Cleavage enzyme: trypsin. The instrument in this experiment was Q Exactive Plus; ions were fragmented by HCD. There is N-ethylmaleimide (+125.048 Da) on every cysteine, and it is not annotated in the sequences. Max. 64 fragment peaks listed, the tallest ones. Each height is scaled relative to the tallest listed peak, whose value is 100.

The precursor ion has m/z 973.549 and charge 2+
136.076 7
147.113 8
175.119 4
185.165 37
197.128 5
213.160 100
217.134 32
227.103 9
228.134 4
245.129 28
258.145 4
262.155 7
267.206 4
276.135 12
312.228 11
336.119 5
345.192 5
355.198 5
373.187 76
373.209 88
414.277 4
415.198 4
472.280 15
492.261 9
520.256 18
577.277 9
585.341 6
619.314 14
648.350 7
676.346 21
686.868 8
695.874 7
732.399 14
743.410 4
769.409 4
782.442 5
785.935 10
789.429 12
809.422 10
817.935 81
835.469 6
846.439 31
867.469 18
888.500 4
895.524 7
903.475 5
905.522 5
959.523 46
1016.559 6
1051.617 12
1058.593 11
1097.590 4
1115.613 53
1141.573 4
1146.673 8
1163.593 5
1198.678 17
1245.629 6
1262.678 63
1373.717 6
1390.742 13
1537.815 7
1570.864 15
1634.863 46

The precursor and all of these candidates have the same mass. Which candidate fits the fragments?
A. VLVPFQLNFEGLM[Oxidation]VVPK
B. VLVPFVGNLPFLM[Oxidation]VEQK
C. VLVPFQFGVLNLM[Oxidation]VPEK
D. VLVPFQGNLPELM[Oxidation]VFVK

C. Matched b and y ions stand at 13 for A, 10 for B, 20 for C and 11 for D.

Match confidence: 0.99
Fragment matches: 147.113: y1, 373.209: y3, 472.280: y4, 619.314: y5, 732.399: y6, 846.439: y7, 959.523: y8, 1058.593: y9, 1115.613: y10, 1262.678: y11, 1390.742: y12, 695.874: y12(2+), 1537.815: y13, 769.409: y13(2+), 1634.863: y14, 817.935: y14(2+), 867.469: y15(2+), 213.160: b2, 312.228: b3, 888.500: b8, 258.145: y2-H2O, 355.198: y3-H2O, 782.442: y7-CH4SO, 895.524: y8-CH4SO, 1051.617: y10-CH4SO, 1198.678: y11-CH4SO, 1373.717: y12-NH3, 686.868: y12-H2O(2+), 1570.864: y14-CH4SO, 785.935: y14-CH4SO(2+), 809.422: y14-NH3(2+), 835.469: y15-CH4SO(2+), 185.165: a2, 197.128: int. VP, 217.134: int. PF-CO, 227.103: int. PE, 228.134: int. LN, 245.129: int. PF, 276.135: int. FQ, 373.187: int. PFQ, 520.256: int. PFQF, 577.277: int. PFQFG, 676.346: int. PFQFGV